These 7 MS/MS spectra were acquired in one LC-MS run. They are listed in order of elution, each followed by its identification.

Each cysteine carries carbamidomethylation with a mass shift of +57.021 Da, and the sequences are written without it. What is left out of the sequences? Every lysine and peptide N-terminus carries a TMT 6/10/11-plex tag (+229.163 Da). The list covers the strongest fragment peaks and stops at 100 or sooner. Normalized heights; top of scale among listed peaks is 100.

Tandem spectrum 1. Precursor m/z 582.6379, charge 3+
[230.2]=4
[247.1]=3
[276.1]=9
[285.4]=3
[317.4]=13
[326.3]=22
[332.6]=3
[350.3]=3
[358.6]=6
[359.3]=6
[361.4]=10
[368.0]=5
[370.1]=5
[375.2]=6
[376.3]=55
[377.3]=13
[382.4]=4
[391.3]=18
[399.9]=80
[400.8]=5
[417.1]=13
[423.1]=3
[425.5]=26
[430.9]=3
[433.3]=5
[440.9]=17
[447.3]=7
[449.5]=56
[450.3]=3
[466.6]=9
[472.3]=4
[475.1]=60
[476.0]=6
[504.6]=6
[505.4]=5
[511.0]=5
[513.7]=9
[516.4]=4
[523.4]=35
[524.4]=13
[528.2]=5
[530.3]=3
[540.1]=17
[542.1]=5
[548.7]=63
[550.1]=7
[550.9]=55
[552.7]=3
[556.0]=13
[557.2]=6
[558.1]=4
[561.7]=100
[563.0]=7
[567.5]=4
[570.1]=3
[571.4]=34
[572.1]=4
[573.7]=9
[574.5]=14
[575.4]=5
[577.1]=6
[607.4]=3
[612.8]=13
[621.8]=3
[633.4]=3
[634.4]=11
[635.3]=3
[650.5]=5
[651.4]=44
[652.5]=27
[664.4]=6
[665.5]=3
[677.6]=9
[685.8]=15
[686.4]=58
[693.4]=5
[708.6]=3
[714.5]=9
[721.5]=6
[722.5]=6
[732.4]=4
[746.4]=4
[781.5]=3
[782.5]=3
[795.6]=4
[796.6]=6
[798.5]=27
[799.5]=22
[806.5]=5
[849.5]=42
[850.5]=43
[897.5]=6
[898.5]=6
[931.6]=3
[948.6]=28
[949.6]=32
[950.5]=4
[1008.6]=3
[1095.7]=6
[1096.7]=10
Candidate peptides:
- ETNFQVM[+15.9949]QM[+15.9949]K: 0.99
Annotation:
  326.3 y3^2
  359.3 b1
  361.4 b4^2
  376.3 y1
  377.3 y1+i
  399.9 y4^2
  425.5 b5^2
  449.5 y5^2
  475.1 b6^2
  513.7 y6^2
  523.4 y2
  524.4 y2+i
  548.7 b7^2
  574.5 b3
  575.4 b3+i
  612.8 b8^2
  633.4 y3-H2O
  634.4 y3-NH3
  635.3 y3-NH3+i
  651.4 y3
  685.8 b9^2
  721.5 b4
  781.5 y4-NH3
  798.5 y4
  849.5 b5
  897.5 y5
  948.6 b6
  1095.7 b7

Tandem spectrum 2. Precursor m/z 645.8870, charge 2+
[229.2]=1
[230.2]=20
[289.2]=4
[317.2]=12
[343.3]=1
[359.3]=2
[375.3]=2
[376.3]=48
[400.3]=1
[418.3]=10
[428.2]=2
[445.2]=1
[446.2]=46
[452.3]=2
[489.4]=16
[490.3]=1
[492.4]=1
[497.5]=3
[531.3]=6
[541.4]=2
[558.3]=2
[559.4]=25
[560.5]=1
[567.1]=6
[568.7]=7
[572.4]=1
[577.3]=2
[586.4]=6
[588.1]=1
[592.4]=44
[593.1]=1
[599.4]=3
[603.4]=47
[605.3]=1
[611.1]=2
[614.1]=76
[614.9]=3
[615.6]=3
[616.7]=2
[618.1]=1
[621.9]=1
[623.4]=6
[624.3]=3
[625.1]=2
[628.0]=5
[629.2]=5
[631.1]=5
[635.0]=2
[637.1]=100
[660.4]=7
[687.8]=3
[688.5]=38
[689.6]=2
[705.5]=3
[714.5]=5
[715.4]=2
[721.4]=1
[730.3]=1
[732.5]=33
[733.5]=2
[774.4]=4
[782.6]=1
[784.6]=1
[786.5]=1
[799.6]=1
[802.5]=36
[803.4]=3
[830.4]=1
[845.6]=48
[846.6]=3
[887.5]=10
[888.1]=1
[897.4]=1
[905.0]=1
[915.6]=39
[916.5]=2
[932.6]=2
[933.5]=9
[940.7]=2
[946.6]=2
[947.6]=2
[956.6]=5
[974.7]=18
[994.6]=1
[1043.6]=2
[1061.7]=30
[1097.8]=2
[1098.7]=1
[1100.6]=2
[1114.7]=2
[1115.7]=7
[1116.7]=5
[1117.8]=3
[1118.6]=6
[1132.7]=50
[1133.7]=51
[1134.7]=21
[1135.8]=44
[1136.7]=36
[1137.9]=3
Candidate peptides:
- SELENIK: 0.99
Annotation:
  289.2 a1
  317.2 b1
  376.3 y1
  418.3 a2
  428.2 b2-H2O
  446.2 b2
  489.4 y2
  490.3 y2+i
  531.3 a3
  559.4 b3
  560.5 b3+i
  586.4 y3-NH3
  603.4 y3
  637.1 p-H2O^2
  660.4 a4
  688.5 b4
  689.6 b4+i
  714.5 y4-H2O
  732.5 y4
  733.5 y4+i
  774.4 a5
  802.5 b5
  803.4 b5+i
  845.6 y5
  846.6 y5+i
  887.5 a6
  915.6 b6
  916.5 b6+i
  956.6 y6-H2O
  974.7 y6

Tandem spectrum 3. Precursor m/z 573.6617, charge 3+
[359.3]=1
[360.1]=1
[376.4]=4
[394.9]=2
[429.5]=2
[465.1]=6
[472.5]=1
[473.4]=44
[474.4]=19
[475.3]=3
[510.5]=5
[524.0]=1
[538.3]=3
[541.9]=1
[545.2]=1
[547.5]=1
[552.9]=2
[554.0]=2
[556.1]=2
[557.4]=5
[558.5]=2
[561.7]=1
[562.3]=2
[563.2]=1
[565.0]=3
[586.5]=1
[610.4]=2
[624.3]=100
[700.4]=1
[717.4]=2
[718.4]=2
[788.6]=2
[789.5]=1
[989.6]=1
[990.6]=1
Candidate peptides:
- M[+15.9949]VAAVACAQVPK: 0.99
Annotation:
  376.4 y1
  394.9 b6^2
  473.4 y2
  474.4 y2+i
  510.5 b8^2
  624.3 b10^2
  717.4 b5

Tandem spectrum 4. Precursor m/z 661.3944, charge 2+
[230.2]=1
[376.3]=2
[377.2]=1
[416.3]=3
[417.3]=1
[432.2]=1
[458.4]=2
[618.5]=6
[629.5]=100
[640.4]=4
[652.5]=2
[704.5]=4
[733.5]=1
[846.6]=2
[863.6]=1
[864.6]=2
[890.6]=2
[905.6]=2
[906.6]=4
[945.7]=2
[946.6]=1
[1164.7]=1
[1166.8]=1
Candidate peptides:
- M[+15.9949]VIDLEK: 0.90
Annotation:
  376.3 y1
  458.4 b2-H2O
  618.5 y3
  652.5 p-H2O^2
  704.5 b4
  946.6 b6

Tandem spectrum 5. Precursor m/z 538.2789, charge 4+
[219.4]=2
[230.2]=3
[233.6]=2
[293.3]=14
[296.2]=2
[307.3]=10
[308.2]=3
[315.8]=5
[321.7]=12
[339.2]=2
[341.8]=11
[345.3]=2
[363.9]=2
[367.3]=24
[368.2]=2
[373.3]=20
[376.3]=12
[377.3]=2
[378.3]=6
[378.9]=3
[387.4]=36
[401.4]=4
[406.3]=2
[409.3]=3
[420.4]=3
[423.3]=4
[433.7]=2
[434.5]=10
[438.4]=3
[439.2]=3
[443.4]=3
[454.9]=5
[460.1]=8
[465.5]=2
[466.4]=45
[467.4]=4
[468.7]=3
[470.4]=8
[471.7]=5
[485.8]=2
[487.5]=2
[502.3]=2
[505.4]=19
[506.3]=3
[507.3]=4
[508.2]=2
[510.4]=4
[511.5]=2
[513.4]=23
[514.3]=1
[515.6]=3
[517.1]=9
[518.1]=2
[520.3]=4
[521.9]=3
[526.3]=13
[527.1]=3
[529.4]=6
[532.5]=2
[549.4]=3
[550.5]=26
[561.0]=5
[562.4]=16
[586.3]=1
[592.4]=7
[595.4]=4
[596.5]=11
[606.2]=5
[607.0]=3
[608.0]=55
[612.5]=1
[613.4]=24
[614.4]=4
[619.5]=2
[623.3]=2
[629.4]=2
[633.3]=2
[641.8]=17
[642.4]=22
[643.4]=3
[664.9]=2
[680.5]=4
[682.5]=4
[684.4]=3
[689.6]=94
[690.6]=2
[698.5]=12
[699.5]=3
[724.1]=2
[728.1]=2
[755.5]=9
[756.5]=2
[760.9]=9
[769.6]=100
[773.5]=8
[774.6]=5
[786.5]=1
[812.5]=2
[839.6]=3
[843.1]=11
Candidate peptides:
- HVFCYDCAILHEK: 0.99
Annotation:
  307.3 b3^2
  321.7 y3^2
  339.2 a1
  367.3 b1
  368.2 b1+i
  376.3 y1
  377.3 y1+i
  387.4 b4^2
  438.4 a2
  460.1 y9^3 or b5-H2O^2
  466.4 b2
  467.4 b2+i
  505.4 y2
  506.3 y2+i
  513.4 y10^3
  526.3 b6^2
  550.5 y7^2
  562.4 y11^3
  608.0 y8^2
  613.4 b3
  614.4 b3+i
  641.8 b8^2
  642.4 y3
  643.4 y3+i
  689.6 y9^2
  698.5 b9^2
  755.5 y4
  756.5 y4+i
  769.6 y10^2
  773.5 b4
  774.6 b4+i
  843.1 y11^2

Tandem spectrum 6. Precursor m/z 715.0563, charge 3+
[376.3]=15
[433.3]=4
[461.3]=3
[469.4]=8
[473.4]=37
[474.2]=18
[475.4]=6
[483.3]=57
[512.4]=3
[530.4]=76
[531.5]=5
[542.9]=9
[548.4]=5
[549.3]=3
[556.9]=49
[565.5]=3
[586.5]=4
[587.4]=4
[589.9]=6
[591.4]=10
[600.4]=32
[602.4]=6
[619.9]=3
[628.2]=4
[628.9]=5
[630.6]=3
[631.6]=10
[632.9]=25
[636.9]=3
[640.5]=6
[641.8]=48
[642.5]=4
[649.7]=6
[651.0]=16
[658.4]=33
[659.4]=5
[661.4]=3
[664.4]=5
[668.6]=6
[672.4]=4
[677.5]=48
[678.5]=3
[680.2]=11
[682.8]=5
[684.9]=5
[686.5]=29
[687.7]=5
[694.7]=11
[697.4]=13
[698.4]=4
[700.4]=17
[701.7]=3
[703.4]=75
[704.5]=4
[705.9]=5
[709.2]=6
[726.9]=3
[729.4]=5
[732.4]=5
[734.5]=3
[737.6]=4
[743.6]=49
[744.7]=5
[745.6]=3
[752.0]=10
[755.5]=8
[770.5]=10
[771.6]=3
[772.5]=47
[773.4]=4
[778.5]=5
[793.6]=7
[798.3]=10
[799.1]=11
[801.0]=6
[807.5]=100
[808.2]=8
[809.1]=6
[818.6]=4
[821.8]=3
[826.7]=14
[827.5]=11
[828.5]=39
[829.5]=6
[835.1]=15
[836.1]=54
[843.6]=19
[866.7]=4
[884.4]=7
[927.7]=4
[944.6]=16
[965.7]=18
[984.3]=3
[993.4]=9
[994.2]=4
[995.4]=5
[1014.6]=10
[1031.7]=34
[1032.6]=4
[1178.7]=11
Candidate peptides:
- EDLLQHFSTANQGPK: 0.99
Annotation:
  376.3 y1
  473.4 y2
  483.3 b6^2
  512.4 y3-H2O
  530.4 y3
  531.5 y3+i
  556.9 b7^2
  587.4 b3
  591.4 b8-H2O^2
  600.4 b8^2
  651.0 b9^2
  658.4 y4
  659.4 y4+i
  677.5 b10-H2O^2
  686.5 b10^2
  700.4 b4
  743.6 b11^2
  755.5 y5-NH3
  772.5 y5
  773.4 y5+i
  807.5 b12^2
  828.5 b5
  829.5 b5+i
  843.6 y6
  944.6 y7
  965.7 b6
  1014.6 y8-NH3
  1031.7 y8
  1032.6 y8+i
  1178.7 y9

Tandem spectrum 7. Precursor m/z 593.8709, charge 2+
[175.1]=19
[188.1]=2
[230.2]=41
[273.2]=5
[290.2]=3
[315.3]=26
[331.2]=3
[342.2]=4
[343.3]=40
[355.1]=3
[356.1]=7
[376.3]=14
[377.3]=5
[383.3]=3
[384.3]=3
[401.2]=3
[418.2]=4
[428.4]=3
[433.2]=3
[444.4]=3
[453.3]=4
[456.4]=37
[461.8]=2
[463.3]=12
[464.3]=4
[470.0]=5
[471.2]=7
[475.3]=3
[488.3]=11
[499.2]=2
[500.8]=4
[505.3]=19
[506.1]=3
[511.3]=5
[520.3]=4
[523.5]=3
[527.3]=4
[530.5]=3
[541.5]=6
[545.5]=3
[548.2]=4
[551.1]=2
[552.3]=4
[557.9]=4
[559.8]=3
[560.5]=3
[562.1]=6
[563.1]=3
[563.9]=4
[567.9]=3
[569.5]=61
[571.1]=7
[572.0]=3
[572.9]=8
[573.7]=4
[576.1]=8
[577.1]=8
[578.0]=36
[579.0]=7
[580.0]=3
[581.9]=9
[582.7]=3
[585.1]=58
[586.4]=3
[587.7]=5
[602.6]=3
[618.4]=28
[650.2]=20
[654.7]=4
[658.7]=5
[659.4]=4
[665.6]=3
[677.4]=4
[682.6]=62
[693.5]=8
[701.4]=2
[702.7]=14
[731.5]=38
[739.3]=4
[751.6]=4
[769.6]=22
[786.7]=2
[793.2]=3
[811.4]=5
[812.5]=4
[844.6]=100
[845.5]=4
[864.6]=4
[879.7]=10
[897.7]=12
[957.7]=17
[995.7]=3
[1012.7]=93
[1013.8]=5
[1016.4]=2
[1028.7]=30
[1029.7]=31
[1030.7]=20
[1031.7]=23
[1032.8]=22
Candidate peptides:
- ILLLSQDR: 0.99
Annotation:
  175.1 y1
  273.2 y2-NH3
  290.2 y2
  315.3 a1
  343.3 b1
  401.2 y3-NH3
  418.2 y3
  428.4 a2
  456.4 b2
  488.3 y4-NH3
  505.3 y4
  506.1 y4+i
  541.5 a3
  569.5 b3
  585.1 p-H2O^2
  618.4 y5
  682.6 b4
  731.5 y6
  751.6 b5-H2O
  769.6 b5
  844.6 y7
  845.5 y7+i
  879.7 b6-H2O
  897.7 b6
  995.7 b7-NH3
  1012.7 b7
  1013.8 b7+i

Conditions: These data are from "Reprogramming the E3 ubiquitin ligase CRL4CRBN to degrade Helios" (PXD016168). The sample material stems from Homo sapiens. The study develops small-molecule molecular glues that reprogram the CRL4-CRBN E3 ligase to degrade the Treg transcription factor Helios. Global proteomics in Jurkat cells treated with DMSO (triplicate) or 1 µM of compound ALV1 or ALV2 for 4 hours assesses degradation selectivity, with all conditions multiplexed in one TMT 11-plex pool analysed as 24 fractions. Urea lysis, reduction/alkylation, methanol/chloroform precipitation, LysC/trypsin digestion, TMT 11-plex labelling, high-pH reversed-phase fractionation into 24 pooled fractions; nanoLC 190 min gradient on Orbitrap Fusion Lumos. The sample: run type: fraction series; strain: Jurkat; material: cells; health: T-cell acute lymphoblastic leukemia cell line; time: 4 hours; tmt channels: vehicle (DMSO) x3, ALV1 1 µM, ALV2 1 µM; fraction: 17. Protein cleavage by trypsin. For these measurements the instrument was Orbitrap Fusion Lumos and fragmentation was done by CID. Fragments were measured at unit resolution, so match them within 0.5 m/z.